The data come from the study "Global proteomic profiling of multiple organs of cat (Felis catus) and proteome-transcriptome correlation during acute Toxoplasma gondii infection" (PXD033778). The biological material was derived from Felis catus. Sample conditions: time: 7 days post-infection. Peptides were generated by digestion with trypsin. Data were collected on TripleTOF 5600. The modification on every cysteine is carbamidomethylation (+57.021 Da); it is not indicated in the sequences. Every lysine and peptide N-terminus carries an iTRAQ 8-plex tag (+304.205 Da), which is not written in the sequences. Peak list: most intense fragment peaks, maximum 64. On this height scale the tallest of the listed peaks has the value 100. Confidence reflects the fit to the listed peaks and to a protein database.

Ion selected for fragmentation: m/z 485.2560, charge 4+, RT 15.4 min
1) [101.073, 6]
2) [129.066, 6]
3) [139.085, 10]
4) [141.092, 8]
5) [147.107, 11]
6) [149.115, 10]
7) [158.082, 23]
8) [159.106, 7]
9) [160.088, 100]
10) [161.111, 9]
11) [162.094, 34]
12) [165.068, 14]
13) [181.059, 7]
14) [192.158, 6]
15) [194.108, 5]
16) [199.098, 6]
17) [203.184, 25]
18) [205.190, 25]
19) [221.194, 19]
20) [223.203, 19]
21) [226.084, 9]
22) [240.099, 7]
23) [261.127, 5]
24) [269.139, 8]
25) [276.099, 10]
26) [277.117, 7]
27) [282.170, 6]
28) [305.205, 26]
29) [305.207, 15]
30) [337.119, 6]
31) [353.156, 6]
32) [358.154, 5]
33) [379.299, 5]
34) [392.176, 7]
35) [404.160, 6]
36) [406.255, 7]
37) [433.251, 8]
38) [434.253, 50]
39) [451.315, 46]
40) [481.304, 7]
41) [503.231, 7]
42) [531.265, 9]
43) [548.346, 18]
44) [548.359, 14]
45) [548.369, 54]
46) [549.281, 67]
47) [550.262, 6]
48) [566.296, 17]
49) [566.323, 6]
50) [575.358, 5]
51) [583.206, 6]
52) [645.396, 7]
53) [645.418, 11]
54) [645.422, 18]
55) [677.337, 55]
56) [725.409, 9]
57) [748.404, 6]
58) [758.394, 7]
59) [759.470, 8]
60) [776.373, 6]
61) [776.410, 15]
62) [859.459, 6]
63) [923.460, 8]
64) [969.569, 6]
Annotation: 451.315 is y1 +K | 548.369 is y2 +P | 645.422 is y3 +P | 759.470 is y4 +N | 434.253 is b1 +E | 549.281 is b2 +D | 677.337 is b3 +Q | 776.410 is b4 +V | 923.460 is b5 +M[+15.9949] | 531.265 is b2-H2O | 758.394 is b4-H2O | 406.255 is a1 | 404.160 is internal M[+15.9949]QQ
Ranked matches:
#1 EDQVM[+15.9949]QQNPPK, probability 99%
Mods: oxidation on M5
Formula: C68[13C]14H136N22[15N]2O27S
Calculated mass: 1937.0138 Da
Precursor mass error: -9.7 ppm
Intensity explained: 36%
Bonds covered: 9 of 10
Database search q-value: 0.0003